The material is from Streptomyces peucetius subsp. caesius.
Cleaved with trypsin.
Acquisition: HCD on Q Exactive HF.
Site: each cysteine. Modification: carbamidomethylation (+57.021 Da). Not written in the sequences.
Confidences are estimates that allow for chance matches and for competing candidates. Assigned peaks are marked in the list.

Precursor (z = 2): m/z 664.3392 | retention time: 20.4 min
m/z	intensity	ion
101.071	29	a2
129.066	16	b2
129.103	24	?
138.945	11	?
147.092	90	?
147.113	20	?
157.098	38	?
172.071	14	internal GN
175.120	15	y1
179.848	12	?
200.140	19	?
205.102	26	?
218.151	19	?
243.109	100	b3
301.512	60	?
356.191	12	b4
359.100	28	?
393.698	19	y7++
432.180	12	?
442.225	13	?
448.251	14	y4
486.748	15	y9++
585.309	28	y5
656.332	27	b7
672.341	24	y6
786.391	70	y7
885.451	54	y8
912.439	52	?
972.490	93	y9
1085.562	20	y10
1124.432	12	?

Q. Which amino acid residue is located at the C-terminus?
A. That is arginine (R).

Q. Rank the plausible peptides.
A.
#1 AGNLSVNSHSSVR (firm)

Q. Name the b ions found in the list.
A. b2, b3, b4 and b7.